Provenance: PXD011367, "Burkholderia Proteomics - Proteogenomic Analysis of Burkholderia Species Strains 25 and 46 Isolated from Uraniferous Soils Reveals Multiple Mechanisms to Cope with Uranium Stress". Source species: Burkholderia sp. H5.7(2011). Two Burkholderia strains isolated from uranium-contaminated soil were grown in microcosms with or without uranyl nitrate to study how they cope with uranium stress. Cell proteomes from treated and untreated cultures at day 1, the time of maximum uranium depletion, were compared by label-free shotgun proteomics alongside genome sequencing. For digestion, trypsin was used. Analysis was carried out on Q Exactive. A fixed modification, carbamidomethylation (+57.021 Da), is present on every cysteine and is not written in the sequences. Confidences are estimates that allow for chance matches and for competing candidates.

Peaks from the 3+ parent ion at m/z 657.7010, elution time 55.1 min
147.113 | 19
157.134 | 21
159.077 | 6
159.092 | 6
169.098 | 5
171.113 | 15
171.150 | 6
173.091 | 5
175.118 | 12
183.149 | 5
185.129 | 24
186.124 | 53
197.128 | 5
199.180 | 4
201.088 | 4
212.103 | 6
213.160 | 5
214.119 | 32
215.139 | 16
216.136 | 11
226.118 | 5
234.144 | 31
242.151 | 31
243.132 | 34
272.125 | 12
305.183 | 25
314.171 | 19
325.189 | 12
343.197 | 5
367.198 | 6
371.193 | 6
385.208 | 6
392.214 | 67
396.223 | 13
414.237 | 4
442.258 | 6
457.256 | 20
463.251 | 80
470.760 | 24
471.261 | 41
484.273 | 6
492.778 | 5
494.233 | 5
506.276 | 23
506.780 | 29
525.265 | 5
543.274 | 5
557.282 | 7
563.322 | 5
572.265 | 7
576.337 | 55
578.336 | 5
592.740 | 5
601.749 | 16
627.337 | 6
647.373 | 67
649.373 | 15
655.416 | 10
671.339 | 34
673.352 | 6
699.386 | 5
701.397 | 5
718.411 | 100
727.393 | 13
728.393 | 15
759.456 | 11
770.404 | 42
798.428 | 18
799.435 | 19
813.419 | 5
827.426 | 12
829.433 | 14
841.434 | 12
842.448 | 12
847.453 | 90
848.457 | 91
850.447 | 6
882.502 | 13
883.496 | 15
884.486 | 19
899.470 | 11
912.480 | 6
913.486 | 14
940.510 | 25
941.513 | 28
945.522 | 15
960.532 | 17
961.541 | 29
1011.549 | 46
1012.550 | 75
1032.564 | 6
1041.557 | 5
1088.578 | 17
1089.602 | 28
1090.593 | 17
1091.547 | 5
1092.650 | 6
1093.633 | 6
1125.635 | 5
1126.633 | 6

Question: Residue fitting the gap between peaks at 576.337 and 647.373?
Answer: The spacing of 71.036 matches alanine (A), whose residue mass is 71.037.

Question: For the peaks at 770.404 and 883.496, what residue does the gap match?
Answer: It works out to 113.092, which fits leucine or isoleucine (L/I) (residue mass 113.084).

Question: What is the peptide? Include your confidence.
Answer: NVDKDVVLGALEAALASASK - 0.99

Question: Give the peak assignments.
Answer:
y1	147.113
int(AL-CO)	157.134
int(AS)	159.077
int(LG)	171.113
int(EA-CO)	173.091
int(AL)	185.129
a2	186.124
int(EA)	201.088
int(VL)	213.160
b2	214.119
int(LE-CO)	215.139
y2-H2O	216.136
y2	234.144
int(LGA)	242.151
int(LE)	243.132
int(EAA)	272.125
y3	305.183
int(DVV)	314.171
int(VDK)	343.197
int(GALE)	371.193
int(ALEA)	385.208
y4	392.214
y5	463.251
b9++	470.760
b10++	506.276
b10++ iso1	506.780
b5	572.265
y6	576.337
b12++	627.337
y7	647.373
b6	671.339
y8	718.411
b7	770.404
y9-H2O	829.433
y9	847.453
y9 iso1	848.457
b8	883.496
b9	940.510
b9 iso1	941.513
y10	960.532
b10	1011.549

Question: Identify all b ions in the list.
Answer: b2, b5, b6, b7, b8, b9, b10 and b12.

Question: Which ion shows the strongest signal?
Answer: Ion: y8. m/z: 718.411. Corresponds to the last 8 residues (AALASASK), charge 1+.